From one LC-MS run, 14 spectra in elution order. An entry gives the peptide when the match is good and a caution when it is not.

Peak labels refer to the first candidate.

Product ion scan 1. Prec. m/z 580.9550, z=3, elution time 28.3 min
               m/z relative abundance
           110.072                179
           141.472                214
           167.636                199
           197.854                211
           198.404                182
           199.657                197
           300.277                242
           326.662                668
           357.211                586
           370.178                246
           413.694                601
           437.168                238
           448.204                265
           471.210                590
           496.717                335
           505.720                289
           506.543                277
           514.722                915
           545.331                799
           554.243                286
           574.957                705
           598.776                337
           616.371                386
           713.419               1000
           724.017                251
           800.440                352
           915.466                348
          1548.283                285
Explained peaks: 545.331 y5, 616.371 y6, 713.419 y7, 357.211 y7 2+, 800.440 y8, 915.466 y9, 326.662 b5 2+, 370.178 b6 2+, 413.694 b7 2+, 471.210 b8 2+, 514.722 b9 2+, 598.776 b11 2+, 505.720 b9-H2O 2+, 554.243 b10-H2O 2+, 574.957 parent-H2O 3+, 110.072 imm(H)
Candidate peptides: {"RKHDDSSDSPAPVTTK": "90%"}
Monoisotopic mass: 1739.8438 Da | Precursor error: -0.4 ppm | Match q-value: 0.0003 | Order not shown by the fragments: R1-D5, P12-K16

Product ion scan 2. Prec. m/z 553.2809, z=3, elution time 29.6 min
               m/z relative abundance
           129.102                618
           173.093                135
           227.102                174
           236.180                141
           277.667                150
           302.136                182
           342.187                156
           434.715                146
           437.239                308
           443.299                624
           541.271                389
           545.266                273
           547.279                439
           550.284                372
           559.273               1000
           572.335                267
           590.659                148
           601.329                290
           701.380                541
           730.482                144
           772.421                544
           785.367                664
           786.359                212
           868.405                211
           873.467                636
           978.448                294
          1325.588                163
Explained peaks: 443.299 y4, 572.335 y5, 701.380 y6, 772.421 y7, 873.467 y8, 437.239 y8 2+, 550.284 y10 2+, 559.273 b5, 785.367 b7, 129.102 y1-H2O, 277.667 y5-H2O 2+, 342.187 y6-H2O 2+, 868.405 b8-H2O, 547.279 parent-H2O 3+, 173.093 int TA, 227.102 int EP, 302.136 int TEA
Candidate peptides: {"KTEAEPETAEEPAKK": "90%"}
Monoisotopic mass: 1656.8206 Da | Precursor error: +0.1 ppm | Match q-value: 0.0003 | Order not shown by the fragments: K1-E5, P6-E7, P12-K15

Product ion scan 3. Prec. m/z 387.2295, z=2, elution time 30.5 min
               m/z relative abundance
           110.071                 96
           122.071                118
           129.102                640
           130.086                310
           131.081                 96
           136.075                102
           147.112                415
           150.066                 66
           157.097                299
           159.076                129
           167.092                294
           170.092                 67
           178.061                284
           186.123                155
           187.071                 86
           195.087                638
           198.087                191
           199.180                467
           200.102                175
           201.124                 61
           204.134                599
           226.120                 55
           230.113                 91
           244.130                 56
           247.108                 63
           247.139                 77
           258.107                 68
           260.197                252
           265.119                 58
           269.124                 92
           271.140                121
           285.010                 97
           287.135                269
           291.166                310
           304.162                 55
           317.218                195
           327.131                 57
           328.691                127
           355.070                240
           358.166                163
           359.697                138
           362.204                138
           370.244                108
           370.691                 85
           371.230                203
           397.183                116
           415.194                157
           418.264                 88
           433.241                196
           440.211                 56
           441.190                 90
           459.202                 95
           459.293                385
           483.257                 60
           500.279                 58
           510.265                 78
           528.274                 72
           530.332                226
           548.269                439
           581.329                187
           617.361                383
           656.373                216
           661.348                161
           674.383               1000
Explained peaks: 147.112 y1, 260.197 y2, 459.293 y4, 530.332 y5, 617.361 y6, 674.383 y7, 157.097 b2, 244.130 b3, 130.086 y1-NH3, 370.244 y3-H2O, 371.230 y3-NH3, 656.373 y7-H2O, 328.691 y7-H2O 2+, 226.120 b3-H2O, 129.102 a2, 230.113 int SAA, 271.140 int AAQ, 287.135 int GSAA
Candidate peptides: {"VGSAAQIK": "50%", "VGSAAQLK": "50%"}

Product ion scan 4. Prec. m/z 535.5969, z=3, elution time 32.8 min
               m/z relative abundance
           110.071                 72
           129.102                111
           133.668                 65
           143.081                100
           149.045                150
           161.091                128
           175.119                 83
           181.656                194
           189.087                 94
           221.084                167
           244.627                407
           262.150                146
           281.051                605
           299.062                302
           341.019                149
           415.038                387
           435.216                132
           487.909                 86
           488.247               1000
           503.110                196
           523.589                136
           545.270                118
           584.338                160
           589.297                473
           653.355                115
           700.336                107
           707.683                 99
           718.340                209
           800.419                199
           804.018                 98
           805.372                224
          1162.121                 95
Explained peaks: 175.119 y1, 262.150 y2, 488.247 y4, 244.627 y4 2+, 589.297 y5, 718.340 y6, 805.372 y7, 189.087 b2, 584.338 b6, 800.419 b8, 700.336 y6-H2O, 653.355 b7-H2O, 435.216 b9-H2O 2+, 161.091 a2
Candidate peptides: {"STAKPVSESETPESR": "99%"}
Monoisotopic mass: 1603.7689 Da | Precursor error: -0.0 ppm | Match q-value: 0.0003 | Order not shown by the fragments: S1-T2, A3-V6, S7-E8, P12-E13

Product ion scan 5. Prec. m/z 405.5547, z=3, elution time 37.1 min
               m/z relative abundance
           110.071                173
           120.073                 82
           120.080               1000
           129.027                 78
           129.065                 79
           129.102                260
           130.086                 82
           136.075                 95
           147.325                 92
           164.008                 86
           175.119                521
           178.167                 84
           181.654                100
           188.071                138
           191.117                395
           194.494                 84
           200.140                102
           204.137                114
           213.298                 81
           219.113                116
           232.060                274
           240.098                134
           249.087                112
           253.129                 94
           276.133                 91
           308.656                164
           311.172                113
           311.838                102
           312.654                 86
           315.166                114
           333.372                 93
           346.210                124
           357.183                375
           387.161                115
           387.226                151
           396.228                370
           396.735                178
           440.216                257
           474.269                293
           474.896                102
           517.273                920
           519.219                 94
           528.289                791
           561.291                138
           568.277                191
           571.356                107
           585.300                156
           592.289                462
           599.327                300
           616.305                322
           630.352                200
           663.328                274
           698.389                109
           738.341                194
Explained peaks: 175.119 y1, 517.273 y4, 630.352 y5, 200.140 b2, 585.300 b5, 698.389 b6, 387.161 y3-NH3, 311.172 b3-H2O, 440.216 b4-NH3, 568.277 b5-NH3
Candidate peptides: {"KAEQQLINDR": "90%"}
Monoisotopic mass: 1213.6415 Da | Precursor error: +0.6 ppm | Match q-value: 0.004 | Order not shown by the fragments: K1-A2, E3-Q5, I7-D9

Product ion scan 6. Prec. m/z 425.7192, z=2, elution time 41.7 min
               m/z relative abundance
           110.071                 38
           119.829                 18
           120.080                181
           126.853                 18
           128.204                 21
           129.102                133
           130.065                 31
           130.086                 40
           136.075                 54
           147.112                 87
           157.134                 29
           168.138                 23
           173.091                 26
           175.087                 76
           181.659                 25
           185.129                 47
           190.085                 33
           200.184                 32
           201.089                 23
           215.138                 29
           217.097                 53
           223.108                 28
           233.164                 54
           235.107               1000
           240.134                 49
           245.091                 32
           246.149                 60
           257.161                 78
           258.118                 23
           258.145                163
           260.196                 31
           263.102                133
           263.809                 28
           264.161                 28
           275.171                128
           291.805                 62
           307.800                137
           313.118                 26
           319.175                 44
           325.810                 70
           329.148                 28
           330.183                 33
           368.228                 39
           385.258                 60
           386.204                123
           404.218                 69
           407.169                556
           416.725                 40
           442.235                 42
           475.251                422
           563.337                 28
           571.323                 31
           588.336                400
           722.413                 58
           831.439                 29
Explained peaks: 147.112 y1, 275.171 y2, 404.218 y3, 475.251 y4, 588.336 y5, 263.102 b2, 129.102 y1-H2O, 130.086 y1-NH3, 257.161 y2-H2O, 258.145 y2-NH3, 386.204 y3-H2O, 245.091 b2-H2O, 235.107 a2, 157.134 int IA-CO, 173.091 int AE-CO, 185.129 int IA, 201.089 int AE, 329.148 int AEQ, 120.080 imm(F)
Candidate peptides: {"DFIAEQK": "99%"}
Monoisotopic mass: 849.4232 Da | Precursor error: +0.7 ppm | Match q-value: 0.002 | Order not shown by the fragments: D1-F2

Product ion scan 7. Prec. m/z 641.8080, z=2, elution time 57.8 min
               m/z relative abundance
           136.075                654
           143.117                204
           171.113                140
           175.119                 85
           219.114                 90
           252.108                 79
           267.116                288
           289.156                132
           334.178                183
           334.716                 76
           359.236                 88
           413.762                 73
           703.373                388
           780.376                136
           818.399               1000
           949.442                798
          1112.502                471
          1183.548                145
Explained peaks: 175.119 y1, 359.236 y3, 703.373 y6, 818.399 y7, 949.442 y8, 1112.502 y9, 1183.548 y10, 171.113 b2, 334.178 b3, 143.117 a2, 136.075 imm(Y)
Candidate peptides: {"VAYMDTQDIAR": "99%"}
Monoisotopic mass: 1281.6023 Da | Precursor error: -0.7 ppm | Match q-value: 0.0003 | Order not shown by the fragments: T6-D8, I9-A10

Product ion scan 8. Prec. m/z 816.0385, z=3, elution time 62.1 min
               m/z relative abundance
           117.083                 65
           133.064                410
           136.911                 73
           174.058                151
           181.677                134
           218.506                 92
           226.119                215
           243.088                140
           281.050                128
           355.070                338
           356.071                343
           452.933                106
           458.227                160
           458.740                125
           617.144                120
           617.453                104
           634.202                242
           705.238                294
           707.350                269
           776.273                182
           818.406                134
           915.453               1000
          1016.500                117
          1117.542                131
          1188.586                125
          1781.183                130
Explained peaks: 818.406 y10, 915.453 y11, 458.227 y11 2+, 1016.500 y12, 1117.542 y13, 1188.586 y14, 707.350 y16 2+, 174.058 b1, 634.202 b5, 705.238 b6, 776.273 b7, 226.119 int PQ
Candidate peptides: {"(+42.01)-MESDEAAAVSPQATTPSGGTGASGPK": "90%"}
Monoisotopic mass: 2445.0966 Da | Precursor error: -1.2 ppm | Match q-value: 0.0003 | Protein match: WD-40 repeat-containing protein MSI4 (MSI4, O22607) | Protein positions: 1-26 | Order not shown by the fragments: E2-E5, A8-S10, P11-Q12, S17-K26

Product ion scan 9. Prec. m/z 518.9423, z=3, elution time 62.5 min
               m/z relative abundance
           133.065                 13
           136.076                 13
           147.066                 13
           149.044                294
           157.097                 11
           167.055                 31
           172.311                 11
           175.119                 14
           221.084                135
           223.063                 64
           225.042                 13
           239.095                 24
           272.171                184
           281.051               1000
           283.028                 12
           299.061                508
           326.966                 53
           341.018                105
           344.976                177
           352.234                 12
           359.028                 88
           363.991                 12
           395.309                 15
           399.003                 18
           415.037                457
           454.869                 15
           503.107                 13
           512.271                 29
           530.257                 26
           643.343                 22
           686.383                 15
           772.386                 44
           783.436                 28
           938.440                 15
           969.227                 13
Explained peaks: 175.119 y1, 272.171 y2, 686.383 y6, 783.436 y7, 530.257 b5, 643.343 b6, 772.386 b7
Candidate peptides: {"KSNAELEPSVLDPR": "90%"}
Monoisotopic mass: 1553.8049 Da | Precursor error: +0.1 ppm | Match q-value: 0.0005 | Order not shown by the fragments: K1-E5, S9-D12

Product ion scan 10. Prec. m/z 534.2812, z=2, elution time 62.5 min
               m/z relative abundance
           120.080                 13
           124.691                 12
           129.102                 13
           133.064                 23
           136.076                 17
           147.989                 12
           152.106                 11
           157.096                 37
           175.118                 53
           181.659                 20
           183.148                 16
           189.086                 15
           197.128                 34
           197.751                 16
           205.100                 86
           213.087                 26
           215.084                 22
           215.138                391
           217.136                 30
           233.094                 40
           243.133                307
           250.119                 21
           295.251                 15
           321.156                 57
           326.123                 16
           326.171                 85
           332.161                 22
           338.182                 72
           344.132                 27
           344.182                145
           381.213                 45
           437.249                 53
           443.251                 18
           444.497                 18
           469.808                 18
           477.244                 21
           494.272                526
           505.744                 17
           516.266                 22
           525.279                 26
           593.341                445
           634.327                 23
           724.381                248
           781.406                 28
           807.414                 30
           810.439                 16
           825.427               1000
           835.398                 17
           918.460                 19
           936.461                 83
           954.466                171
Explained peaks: 175.118 y1, 338.182 y2, 437.249 y3, 494.272 y4, 593.341 y5, 724.381 y6, 825.427 y7, 954.466 y8, 243.133 b2, 344.182 b3, 321.156 y2-NH3, 477.244 y4-NH3, 807.414 y7-H2O, 936.461 y8-H2O, 326.171 b3-H2O, 215.138 a2, 525.279 parent-H2O 2+, 129.102 int VG-CO, 157.096 int VG, 205.100 int TM-CO, 215.084 int TM-H2O, 233.094 int TM, 332.161 int TMV, 136.076 imm(Y)
Candidate peptides: {"LETMVGVYR": "99%"}
Monoisotopic mass: 1066.5481 Da | Precursor error: -0.3 ppm | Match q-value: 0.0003 | Order not shown by the fragments: none

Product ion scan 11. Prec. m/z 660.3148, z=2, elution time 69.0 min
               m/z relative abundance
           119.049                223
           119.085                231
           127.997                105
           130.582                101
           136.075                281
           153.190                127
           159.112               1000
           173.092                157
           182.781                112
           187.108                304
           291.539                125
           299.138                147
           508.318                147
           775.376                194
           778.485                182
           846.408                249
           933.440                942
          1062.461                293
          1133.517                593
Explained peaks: 775.376 y6, 846.408 y7, 933.440 y8, 1133.517 y10, 187.108 b2, 159.112 a2
Candidate peptides: {"SVAESADDLWAR": "90%"}
Monoisotopic mass: 1318.6153 Da | Precursor error: -0.2 ppm | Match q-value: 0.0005 | Order not shown by the fragments: S1-V2, A3-E4, D7-R12

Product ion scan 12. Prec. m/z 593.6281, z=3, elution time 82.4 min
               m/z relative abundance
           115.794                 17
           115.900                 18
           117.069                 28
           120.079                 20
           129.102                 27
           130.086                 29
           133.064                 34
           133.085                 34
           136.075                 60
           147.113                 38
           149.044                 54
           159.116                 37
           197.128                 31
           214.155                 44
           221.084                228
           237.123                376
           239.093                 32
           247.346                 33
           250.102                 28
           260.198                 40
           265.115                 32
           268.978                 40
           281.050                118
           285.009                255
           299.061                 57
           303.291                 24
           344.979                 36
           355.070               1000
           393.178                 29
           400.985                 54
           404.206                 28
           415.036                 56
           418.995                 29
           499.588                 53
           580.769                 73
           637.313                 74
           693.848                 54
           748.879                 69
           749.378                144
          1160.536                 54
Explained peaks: 147.113 y1, 260.198 y2, 1160.536 y10, 580.769 y10 2+, 637.313 y11 2+, 693.848 y12 2+, 265.115 b2, 393.178 b3, 129.102 y1-H2O, 130.086 y1-NH3, 748.879 y13-H2O 2+, 749.378 y13-NH3 2+, 237.123 a2, 120.079 imm(F), 136.075 imm(Y)
Candidate peptides: {"TYQLLNSDDHANFLK": "90%"}
Monoisotopic mass: 1777.8635 Da | Precursor error: -0.6 ppm | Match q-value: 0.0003 | Order not shown by the fragments: T1-Y2, N6-F13

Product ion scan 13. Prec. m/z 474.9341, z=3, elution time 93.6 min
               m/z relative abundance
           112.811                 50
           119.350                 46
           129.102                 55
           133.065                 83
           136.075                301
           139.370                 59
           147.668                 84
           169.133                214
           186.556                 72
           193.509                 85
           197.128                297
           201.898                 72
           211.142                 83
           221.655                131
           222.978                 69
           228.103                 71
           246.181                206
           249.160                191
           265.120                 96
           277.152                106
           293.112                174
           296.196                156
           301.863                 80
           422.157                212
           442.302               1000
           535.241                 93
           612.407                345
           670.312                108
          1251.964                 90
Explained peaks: 246.181 y2, 442.302 y4, 221.655 y4 2+, 612.407 y6, 277.152 b2, 535.241 b4, 129.102 y1-H2O, 249.160 a2, 169.133 int VP-CO, 197.128 int VP, 265.120 int YE-CO, 293.112 int YE, 296.196 int VPV, 422.157 int YEE, 136.075 imm(Y)
Candidate peptides: {"IYEEYLAVPVVK": "90%"}
Monoisotopic mass: 1421.7806 Da | Precursor error: -0.1 ppm | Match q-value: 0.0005 | Order not shown by the fragments: I1-Y2, Y5-L6, A7-V8, P9-V10, V11-K12

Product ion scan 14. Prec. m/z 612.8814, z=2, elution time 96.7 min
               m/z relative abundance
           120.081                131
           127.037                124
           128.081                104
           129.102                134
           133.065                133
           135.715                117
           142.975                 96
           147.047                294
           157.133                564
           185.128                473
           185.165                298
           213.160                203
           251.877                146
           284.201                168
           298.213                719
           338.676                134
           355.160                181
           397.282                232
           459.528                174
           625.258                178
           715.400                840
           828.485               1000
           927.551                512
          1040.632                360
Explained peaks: 715.400 y6, 828.485 y7, 927.551 y8, 1040.632 y9, 185.128 b2, 298.213 b3, 397.282 b4, 129.102 y1-H2O, 157.133 a2, 185.165 int LV-CO, 213.160 int LV, 355.160 int PQE
Candidate peptides: {"ALLVLTPQELK": "90%"}
Monoisotopic mass: 1223.7489 Da | Precursor error: -0.6 ppm | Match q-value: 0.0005 | Order not shown by the fragments: A1-L2, T6-K11

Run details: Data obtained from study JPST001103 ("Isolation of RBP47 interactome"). The sample material stems from Arabidopsis thaliana. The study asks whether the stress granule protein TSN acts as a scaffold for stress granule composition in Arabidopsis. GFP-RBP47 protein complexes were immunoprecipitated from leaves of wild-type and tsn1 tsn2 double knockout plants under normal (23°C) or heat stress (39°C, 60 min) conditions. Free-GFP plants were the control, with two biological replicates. The sample: material: leaf; extract: anti-GFP immunoprecipitate, on-bead tryptic digest. Digestion protease: trypsin. Acquisition instrument: LTQ Orbitrap.